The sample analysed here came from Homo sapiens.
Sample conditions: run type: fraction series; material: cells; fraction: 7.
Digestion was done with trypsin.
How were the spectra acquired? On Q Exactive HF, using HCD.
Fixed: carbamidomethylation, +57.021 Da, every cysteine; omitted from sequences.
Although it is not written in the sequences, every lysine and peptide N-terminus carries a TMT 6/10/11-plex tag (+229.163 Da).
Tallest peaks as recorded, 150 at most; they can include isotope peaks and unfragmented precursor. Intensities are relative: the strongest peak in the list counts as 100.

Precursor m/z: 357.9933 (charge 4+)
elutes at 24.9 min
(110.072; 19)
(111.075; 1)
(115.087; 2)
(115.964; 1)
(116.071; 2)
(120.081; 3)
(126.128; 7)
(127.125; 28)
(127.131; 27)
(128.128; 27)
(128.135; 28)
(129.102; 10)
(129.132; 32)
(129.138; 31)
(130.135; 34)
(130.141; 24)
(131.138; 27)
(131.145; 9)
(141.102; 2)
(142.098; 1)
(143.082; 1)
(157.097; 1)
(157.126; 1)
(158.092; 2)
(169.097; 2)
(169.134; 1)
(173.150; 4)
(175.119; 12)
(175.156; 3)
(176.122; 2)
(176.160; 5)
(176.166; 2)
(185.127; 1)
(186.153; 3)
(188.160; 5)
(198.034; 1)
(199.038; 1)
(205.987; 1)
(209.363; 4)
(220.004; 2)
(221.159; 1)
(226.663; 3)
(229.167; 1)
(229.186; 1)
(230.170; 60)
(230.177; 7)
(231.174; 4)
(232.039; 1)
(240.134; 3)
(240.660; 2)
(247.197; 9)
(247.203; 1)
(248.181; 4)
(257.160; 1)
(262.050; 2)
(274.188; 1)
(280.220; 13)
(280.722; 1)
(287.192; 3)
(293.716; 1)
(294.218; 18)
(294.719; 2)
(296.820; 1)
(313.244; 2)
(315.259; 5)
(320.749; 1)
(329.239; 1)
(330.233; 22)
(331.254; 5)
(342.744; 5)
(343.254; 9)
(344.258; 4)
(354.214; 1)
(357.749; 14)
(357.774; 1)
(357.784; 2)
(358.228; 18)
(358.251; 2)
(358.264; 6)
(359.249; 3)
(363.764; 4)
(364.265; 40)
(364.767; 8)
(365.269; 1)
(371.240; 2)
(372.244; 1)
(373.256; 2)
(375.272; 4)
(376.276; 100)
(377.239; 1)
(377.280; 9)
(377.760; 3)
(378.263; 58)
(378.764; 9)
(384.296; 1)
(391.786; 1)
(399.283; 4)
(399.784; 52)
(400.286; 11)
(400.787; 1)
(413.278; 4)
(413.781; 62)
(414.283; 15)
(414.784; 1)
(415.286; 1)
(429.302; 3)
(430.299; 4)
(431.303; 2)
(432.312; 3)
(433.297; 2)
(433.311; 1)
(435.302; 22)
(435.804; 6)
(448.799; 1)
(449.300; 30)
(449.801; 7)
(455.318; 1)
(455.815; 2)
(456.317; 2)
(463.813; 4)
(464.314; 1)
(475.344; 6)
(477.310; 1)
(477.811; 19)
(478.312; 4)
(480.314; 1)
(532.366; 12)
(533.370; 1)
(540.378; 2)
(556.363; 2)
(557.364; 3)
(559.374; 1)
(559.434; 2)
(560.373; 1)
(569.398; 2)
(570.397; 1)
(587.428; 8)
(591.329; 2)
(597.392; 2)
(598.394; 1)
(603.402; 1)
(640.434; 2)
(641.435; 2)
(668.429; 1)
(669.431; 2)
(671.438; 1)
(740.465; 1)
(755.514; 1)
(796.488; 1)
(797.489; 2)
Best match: KPAAAGVK (very strong)
PTMs: only the fixed ones; Chemical formula: C57[13C]12H120N13[15N]3O15; Intensity explained: 62%; Source protein: Histone H1.5 (H1-5, P16401); Organism: Homo sapiens; Order not fixed by the main ion series: none
Annotated peaks:
- y1, 376.28
- y2, 475.34
- y3, 532.37
- y4, 603.40
- b1, 587.43
- b1^2, 294.22
- b2^2, 342.74
- b3, 755.51
- b3^2, 378.26
- b4^2, 413.78
- b5^2, 449.30
- b6^2, 477.81
- y1-H2O, 358.26
- a1, 559.43
- internal AA-CO, 115.09
- internal GV-CO, 129.10
- internal PA-CO, 141.10
- internal AA, 143.08
- internal GV, 157.10
- internal PA, 169.10
- internal PAA, 240.13
- tag ion, 230.17
- reporter ion, 126.13
- reporter ion, 127.13
- reporter ion, 127.13
- reporter ion, 128.13
- reporter ion, 128.14
- reporter ion, 129.13
- reporter ion, 129.14
- reporter ion, 130.14
- reporter ion, 130.14
- reporter ion, 131.14
- reporter ion, 131.15
- tag ion M+1, 231.17
- b1^2 M+1, 294.72
- y1 M+1, 377.28
- b3^2 M+1, 378.76
- b4^2 M+1, 414.28
- b4^2 M+2, 414.78
- b5^2 M+1, 449.80
- b6^2 M+1, 478.31
- y3 M+1, 533.37